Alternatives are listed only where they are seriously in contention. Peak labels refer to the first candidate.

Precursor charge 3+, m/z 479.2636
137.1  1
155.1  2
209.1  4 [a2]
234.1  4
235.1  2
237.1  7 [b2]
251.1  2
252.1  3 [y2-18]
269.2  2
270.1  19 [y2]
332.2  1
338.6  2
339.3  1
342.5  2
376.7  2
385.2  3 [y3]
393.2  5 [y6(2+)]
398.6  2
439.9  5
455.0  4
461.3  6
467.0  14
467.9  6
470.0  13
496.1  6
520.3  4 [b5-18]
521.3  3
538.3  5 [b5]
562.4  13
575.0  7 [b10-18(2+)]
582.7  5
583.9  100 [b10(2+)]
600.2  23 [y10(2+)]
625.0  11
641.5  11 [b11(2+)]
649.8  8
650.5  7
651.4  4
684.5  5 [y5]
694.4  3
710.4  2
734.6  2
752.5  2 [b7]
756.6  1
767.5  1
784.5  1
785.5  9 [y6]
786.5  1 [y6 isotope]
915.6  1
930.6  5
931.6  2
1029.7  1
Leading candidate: HVLTSITYK[Label:13C(6)15N(2)]DDK[Label:13C(6)15N(2)]
Probability: 99%
PTMs: a heavy SILAC label on K9 and a heavy SILAC label on K12 | Monoisotopic mass: 1434.7689 Da | Error: +0.0 ppm | Explained intensity: 59% | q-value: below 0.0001 | Source protein: Uncharacterized protein (NWMN_2356, A0A0H3KIQ0) | Species: Staphylococcus aureus | Observed mass: 1434.769 Da | Order not fixed by the main ion series: H1-V2, L3-S5, Y8-K9

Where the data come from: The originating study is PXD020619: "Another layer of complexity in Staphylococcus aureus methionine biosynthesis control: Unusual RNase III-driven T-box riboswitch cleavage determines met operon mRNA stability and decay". The sample under study is from Staphylococcus aureus subsp. aureus str. Newman. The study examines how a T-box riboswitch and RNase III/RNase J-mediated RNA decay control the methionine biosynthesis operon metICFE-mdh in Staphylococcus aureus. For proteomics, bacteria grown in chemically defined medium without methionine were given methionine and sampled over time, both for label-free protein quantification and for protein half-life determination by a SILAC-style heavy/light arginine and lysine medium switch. Conditions of this sample: strain: Newman; material: cells; medium: chemically defined medium without methionine; treatment: methionine addition after methionine deprivation; dose: 10 mM methionine. Digestion protease: trypsin. Fragment m/z values are accurate only to about 0.5.